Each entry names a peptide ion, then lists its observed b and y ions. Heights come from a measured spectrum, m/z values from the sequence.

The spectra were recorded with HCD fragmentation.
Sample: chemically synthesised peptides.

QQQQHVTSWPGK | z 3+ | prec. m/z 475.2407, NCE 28
147.113 6 y1
151.097 2 y3 2+
204.134 6 y2
244.137 1 y4 2+
257.124 4 b2
287.653 1 y5 2+
301.187 37 y3
325.654 4 b5 2+
338.177 1 y6 2+
375.188 2 b6 2+
385.183 1 b3
387.711 1 y7 2+
425.712 1 b7 2+
456.240 11 y8 2+
469.228 100 b8 2+
487.266 6 y4
520.270 5 y9 2+
562.268 1 b9 2+
574.298 10 y5
584.299 9 y10 2+
648.328 2 y11 2+
650.300 2 b5
675.346 22 y6
774.414 7 y7
911.473 1 y8

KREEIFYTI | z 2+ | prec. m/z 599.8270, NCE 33
132.102 37 y1
233.150 100 y2
285.203 4 b2
328.690 5 b5 2+
402.224 15 b6 2+
483.756 22 b7 2+
534.280 16 b8 2+
543.289 30 b4
656.365 35 y5
656.373 35 b5
803.441 80 b6
966.504 69 b7
1067.552 11 b8

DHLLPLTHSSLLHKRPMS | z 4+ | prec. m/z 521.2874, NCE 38
106.050 34 y1
240.134 12 b4 2+
253.093 100 b2
334.143 10 y3
366.177 77 b3
378.203 31 y6 2+
431.568 19 y11 3+
434.745 5 y7 2+
465.250 12 y12 3+
479.261 60 b4
490.244 23 y4
502.945 5 y13 3+
507.772 4 b9 2+
534.803 11 y9 2+
535.296 30 y14 3+
551.288 5 b10 2+
576.314 14 b5
578.319 42 y10 2+
618.339 56 y5
646.848 32 y11 2+
664.372 5 b12 2+
689.398 6 b6
697.372 23 y12 2+
753.914 10 y13 2+
755.398 36 y6
802.440 22 y14 2+
868.482 14 y7
981.566 5 y8
1068.598 10 y9
1155.630 13 y10

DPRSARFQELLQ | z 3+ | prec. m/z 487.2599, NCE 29
147.076 100 y1
260.160 16 y2
479.746 4 b8 2+
527.257 1 b5
544.268 40 b9 2+
600.810 69 b10 2+
657.352 52 b11 2+